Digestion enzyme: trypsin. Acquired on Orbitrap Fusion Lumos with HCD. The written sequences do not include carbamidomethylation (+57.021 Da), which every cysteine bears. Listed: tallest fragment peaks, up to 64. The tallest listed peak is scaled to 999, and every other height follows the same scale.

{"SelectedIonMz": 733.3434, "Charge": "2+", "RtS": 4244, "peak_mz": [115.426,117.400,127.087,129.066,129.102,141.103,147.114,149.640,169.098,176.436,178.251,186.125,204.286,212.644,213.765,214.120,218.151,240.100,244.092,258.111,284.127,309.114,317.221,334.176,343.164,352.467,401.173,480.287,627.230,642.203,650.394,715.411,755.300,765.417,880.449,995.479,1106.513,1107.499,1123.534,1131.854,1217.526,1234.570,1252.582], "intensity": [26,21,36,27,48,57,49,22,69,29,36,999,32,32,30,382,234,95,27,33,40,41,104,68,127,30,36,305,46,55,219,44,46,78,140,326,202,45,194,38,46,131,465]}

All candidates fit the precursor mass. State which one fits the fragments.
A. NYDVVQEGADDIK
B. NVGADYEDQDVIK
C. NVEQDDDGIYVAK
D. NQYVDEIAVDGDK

C fits best.

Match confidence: 0.99
Fragment annotation: 129.102 is y1-H2O; 147.114 is y1; 186.125 is a2; 214.120 is b2; 218.151 is y2; 240.100 is EQ-H2O internal; 244.092 is QD internal; 258.111 is EQ internal; 317.221 is y3; 334.176 is GIY internal; 343.164 is b3; 401.173 is DDGI internal; 480.287 is y4; 650.394 is y6; 765.417 is y7; 880.449 is y8; 995.479 is y9; 1106.513 is y10-NH3; 1123.534 is y10; 1234.570 is y11-H2O; 1252.582 is y11